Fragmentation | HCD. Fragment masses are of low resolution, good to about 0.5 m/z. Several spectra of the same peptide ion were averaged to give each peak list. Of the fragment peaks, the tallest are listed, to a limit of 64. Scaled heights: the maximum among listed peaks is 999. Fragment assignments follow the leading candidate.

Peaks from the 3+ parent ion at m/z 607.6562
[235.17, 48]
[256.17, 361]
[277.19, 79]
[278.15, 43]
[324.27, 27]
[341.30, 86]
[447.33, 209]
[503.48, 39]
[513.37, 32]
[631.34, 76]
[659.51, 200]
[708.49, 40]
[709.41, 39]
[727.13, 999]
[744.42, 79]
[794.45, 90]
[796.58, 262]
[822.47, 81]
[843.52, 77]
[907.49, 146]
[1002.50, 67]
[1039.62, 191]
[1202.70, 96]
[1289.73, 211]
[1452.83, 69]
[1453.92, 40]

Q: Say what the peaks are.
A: y5 447.33, y7 +IV 659.51, y8 +H 796.58, y10 +NE 1039.62, y11 +Y 1202.70, y12 +S 1289.73, y13 +Y 1452.83, y13^2 727.13, b3 +VGV 256.17, b9^2 513.37, y9-18 907.49, a4 341.30, y13 M+1 1453.92

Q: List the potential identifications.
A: {"VGVIYSYNEHIVSAAAK": "almost certain"}